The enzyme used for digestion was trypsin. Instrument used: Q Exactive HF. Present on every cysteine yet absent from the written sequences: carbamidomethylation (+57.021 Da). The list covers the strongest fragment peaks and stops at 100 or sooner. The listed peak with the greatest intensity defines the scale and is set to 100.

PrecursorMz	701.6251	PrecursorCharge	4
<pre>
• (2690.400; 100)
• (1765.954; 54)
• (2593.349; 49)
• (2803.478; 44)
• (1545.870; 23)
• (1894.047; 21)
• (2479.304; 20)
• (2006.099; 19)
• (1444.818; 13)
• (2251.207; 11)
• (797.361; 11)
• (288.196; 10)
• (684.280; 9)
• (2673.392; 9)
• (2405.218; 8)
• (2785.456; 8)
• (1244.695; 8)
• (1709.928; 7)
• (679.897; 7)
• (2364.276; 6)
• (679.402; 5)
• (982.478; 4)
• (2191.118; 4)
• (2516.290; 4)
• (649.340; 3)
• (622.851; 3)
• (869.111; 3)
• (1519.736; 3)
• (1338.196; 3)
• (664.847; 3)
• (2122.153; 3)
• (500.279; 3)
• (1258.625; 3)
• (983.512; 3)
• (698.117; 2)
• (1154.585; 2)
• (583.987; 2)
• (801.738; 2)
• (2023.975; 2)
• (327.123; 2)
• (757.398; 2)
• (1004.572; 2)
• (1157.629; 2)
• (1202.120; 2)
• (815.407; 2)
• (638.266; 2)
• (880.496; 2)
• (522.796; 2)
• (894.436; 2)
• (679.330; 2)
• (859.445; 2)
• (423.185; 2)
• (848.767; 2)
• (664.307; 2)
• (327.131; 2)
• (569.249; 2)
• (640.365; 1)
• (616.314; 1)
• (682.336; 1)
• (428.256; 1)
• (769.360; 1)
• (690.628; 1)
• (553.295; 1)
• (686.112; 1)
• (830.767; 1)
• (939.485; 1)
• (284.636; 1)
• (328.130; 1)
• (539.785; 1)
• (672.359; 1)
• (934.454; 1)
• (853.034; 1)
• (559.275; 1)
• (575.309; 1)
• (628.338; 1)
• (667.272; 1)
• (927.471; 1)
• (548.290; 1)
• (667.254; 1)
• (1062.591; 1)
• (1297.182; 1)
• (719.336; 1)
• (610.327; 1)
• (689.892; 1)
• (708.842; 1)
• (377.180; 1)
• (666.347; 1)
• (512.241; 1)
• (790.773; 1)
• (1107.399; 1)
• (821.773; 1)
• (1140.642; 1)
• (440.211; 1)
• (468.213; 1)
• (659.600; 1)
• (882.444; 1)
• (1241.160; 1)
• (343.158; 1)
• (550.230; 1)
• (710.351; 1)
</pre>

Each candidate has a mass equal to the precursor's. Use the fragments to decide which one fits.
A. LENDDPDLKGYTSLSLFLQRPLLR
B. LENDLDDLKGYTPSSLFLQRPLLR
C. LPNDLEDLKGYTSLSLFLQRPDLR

Option: C; peptide: LPNDLEDLKGYTSLSLFLQRPDLR.

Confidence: 0.98
Interpreted peaks: y4 at 500.279 | y8^2 at 522.796 | y10 at 1244.695 | y10^2 at 622.851 | y11^2 at 679.402 | y12 at 1444.818 | y13 at 1545.870 | y15 at 1765.954 | y16 at 1894.047 | y18 at 2122.153 | y19 at 2251.207 | y20 at 2364.276 | y21 at 2479.304 | y22 at 2593.349 | y22^2 at 1297.182 | y23 at 2690.400 | b4 at 440.211 | b5 at 553.295 | b6 at 682.336 | b7 at 797.361 | b10^2 at 548.290 | b11 at 1258.625 | b22 at 2516.290 | y7-NH3 at 880.496 | y9-NH3 at 1140.642 | y23-NH3 at 2673.392 | b4-NH3 at 423.185 | b15-NH3^2 at 815.407 | p at 2803.478 | internal NDL at 343.158 | internal PNDLE at 569.249 | internal PNDLED at 684.280